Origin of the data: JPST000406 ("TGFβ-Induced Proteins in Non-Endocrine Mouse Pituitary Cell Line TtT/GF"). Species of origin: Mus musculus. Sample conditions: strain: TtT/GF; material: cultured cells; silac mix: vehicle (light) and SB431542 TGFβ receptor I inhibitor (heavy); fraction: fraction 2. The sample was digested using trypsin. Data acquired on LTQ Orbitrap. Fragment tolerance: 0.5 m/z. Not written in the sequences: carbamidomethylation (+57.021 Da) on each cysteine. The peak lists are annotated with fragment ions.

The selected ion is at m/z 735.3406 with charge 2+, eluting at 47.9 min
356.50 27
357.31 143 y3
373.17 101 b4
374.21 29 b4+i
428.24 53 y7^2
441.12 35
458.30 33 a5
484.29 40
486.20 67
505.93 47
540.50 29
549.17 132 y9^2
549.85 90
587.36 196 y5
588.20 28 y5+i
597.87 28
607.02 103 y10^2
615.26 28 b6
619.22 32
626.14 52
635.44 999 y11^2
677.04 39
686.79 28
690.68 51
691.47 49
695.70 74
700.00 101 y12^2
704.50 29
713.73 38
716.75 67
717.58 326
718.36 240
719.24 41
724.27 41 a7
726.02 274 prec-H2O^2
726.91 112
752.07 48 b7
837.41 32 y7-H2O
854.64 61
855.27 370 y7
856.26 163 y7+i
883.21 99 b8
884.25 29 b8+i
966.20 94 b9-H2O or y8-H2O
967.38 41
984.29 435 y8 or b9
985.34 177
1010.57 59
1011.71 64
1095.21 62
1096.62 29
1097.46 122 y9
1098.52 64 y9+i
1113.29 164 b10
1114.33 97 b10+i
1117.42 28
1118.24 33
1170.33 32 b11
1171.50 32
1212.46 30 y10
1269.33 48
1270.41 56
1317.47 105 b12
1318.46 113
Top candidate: AEGDIEHMTEGFK[Label:13C(6)]
Estimated probability: 99%
Modified residues: a heavy SILAC label on K13 | Theoretical neutral mass: 1468.6600 Da | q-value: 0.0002 | From protein: Ataxin-10 (Atxn10, P28658) | Protein positions: 359-371 | Species: Mus musculus | Observed mass: 1468.667 Da | Residues the ladder does not order: I5-E6, T9-E10